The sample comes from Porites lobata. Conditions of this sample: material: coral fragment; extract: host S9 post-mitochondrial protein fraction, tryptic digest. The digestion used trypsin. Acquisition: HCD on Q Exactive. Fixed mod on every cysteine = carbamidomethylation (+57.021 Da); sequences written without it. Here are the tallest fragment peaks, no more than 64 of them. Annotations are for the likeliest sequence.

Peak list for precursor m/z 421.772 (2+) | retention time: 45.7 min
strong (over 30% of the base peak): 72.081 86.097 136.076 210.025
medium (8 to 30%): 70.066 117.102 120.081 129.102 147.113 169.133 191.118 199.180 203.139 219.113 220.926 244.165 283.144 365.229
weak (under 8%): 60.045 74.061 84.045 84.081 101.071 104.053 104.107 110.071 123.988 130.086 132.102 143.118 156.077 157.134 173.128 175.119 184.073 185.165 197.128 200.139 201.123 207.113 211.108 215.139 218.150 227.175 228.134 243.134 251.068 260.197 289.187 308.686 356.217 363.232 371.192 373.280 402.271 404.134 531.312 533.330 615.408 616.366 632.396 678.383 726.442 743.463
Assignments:
147.113,y1
260.197,y2
373.280,y3
244.165,y4^2
616.366,y5
308.686,y5^2
365.229,y6^2
227.175,b2
356.217,b3
129.102,y1-H2O
130.086,y1-NH3
199.180,a2
84.045,imm E-H2O
84.081,imm K-NH3
86.097,imm L/I
Rank 1: LLENLLK [0.50] / NILELLK [0.10] / VQELLLK [0.05] / VQELIIK [0.05]